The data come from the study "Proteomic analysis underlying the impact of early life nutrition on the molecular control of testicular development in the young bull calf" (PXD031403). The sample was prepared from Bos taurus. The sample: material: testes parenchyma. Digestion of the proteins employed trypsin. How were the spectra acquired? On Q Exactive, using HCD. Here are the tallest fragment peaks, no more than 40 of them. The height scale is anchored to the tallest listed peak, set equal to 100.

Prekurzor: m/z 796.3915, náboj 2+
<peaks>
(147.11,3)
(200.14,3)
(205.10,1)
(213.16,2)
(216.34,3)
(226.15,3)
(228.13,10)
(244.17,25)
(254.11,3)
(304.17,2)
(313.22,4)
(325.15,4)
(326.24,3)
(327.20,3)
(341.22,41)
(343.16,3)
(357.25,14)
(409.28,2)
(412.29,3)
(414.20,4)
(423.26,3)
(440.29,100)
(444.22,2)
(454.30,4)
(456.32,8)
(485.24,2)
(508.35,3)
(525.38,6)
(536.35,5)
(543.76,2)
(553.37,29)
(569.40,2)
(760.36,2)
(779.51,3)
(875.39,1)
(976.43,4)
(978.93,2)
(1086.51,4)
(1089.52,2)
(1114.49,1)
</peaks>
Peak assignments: 444.22 [y4], 760.36 [y8], 875.39 [y9 +D], 976.43 [y10 +T], 1089.52 [y11 +L], 205.10 [b2 +GF], 304.17 [b3 +V]
Proposed peptides:
#1 GFVAQLTDGATSPDGR (confidence 90%)
Molecular formula: C67H106N20O25; Explained intensity: 5%; Protein: WASH complex subunit 2A (WASHC2A, F1MTG3); Organism: Bos taurus; Measured neutral mass: 1590.768 Da